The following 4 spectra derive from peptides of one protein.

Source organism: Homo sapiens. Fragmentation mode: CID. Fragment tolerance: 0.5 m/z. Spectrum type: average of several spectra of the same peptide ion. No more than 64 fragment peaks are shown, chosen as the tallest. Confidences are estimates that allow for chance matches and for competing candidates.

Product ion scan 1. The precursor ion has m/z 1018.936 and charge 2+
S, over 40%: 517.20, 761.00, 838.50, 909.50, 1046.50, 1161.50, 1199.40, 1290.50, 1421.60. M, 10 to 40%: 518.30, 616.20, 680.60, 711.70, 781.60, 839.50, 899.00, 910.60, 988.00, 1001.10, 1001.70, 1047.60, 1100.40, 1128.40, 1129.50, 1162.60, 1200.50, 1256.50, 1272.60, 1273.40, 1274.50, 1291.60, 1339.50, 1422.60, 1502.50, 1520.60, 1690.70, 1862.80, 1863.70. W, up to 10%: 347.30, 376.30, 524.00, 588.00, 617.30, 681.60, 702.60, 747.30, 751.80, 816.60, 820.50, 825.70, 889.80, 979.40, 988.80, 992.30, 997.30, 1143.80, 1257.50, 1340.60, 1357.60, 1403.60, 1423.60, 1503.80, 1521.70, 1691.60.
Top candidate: Q(pyro)EFEVMEDHAGTYGLGDR
Assignment confidence: almost certain, 99%
Assignments: 838.50 = y8 | 1046.50 = y10 | 909.50 = y9 | 1161.50 = y11 | 517.20 = b4 or y5 | 1421.60 = y13 | 1290.50 = y12 | 761.00 = y14++ or b13++ | 1199.40 = b10 | 1128.40 = b9 | 616.20 = b5 | 839.50 = y8 isotope | 1047.60 = y10 isotope | 910.60 = y9 isotope | 1162.60 = y11 isotope | 680.60 = y6 | 711.70 = y13++ | 1422.60 = y13 isotope | 1200.50 = b10 isotope | 899.00 = y16++ | 1291.60 = y12 isotope | 1273.40 = y12-NH3 | 781.60 = y7 | 1863.70 = b17 isotope | 1129.50 = b9 isotope | 1862.80 = b17 | 1520.60 = b13 or y14 | 1502.50 = b13-H2O | 1256.50 = b11 | 1274.50 = y12-NH3 isotope | 1339.50 = b12-H2O | 1272.60 = y12-H2O | 1690.70 = b15 | 1100.40 = a9 | 1691.60 = b15 isotope | 751.80 = y14-H2O++ or b13-H2O++ | 747.30 = b6 | 816.60 = y15-H2O++ | 820.50 = y8-H2O | 825.70 = y15++ | 347.30 = y3 | 617.30 = b5 isotope | 1403.60 = y13-H2O | 524.00 = y10++ | 889.80 = y16-H2O++ | 681.60 = y6 isotope | 1257.50 = b11 isotope | 1357.60 = b12

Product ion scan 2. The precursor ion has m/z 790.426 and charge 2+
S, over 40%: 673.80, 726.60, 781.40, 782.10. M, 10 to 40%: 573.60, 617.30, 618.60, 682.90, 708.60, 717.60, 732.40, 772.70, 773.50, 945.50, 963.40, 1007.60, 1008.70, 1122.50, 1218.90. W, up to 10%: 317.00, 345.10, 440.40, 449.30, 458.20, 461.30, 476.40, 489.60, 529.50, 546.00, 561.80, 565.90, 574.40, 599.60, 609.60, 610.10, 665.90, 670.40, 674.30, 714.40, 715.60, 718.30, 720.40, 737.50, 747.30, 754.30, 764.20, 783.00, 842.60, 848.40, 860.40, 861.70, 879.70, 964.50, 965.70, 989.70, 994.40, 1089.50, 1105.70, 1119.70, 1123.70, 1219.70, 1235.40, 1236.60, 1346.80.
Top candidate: SEKLDFKDRVQSK
Assignment confidence: almost certain, 99%
Assignments: 781.40 = prec-H2O++ | 673.80 = b11++ | 1007.60 = y8 | 717.60 = b12++ | 617.30 = y5 | 618.60 = y10++ | 1008.70 = y8 isotope | 1122.50 = y9 | 963.40 = b8 | 732.40 = y6 | 945.50 = b8-H2O | 458.20 = b4 | 440.40 = b4-H2O | 860.40 = y7 | 1123.70 = y9 isotope | 720.40 = b6 | 964.50 = b8 isotope | 1119.70 = b9 | 714.40 = y6-H2O | 848.40 = b7 | 842.60 = y7-H2O | 461.30 = y4 | 561.80 = y9++ | 317.00 = a3

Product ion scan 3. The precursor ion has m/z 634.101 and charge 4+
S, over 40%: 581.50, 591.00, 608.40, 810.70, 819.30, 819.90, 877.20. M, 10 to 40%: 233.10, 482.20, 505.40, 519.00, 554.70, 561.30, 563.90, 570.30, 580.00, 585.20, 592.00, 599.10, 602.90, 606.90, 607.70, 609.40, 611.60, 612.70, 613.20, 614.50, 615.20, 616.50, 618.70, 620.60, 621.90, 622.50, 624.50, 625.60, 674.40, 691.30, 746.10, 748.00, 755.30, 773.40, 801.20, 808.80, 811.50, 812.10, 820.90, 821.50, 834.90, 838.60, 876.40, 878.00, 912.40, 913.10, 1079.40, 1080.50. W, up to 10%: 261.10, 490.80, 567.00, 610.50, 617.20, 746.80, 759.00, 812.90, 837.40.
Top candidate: TPPKSPSSAKSRLQTAPVPMPDLK
Assignment confidence: almost certain, 98%
Assignments: 608.40 = b6 | 819.90 = b16++ | 810.70 = b16-H2O++ | 612.70 = b12++ | 876.40 = y16++ | 609.40 = b6 isotope

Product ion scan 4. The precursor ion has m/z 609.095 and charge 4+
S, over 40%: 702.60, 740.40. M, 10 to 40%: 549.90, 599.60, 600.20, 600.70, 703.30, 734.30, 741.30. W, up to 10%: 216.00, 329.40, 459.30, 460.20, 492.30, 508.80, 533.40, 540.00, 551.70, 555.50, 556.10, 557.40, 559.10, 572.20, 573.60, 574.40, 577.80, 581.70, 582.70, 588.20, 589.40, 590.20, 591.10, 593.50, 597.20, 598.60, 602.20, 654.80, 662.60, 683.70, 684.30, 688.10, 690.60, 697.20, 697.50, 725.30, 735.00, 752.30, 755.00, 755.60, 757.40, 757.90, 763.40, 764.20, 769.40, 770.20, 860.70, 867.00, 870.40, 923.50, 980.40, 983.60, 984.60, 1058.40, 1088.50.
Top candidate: SKIGSTENLKHQPGGGKVQIINK
Assignment confidence: almost certain, 99%
Assignments: 740.40 = y21+++ | 702.60 = y20+++ | 703.30 = b7 | 734.30 = y21-H2O+++ | 556.10 = y11++ | 216.00 = b2

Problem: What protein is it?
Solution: Microtubule-associated protein tau (MAPT, P10636).

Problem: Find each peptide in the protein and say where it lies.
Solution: QEFEVMEDHAGTYGLGDR (6-23), TPPKSPSSAKSRLQTAPVPMPDLK (548-571), SKIGSTENLKHQPGGGKVQIINK (575-597), SEKLDFKDRVQSK (658-670).

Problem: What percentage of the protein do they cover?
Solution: They cover 78 of 758 residues (10%).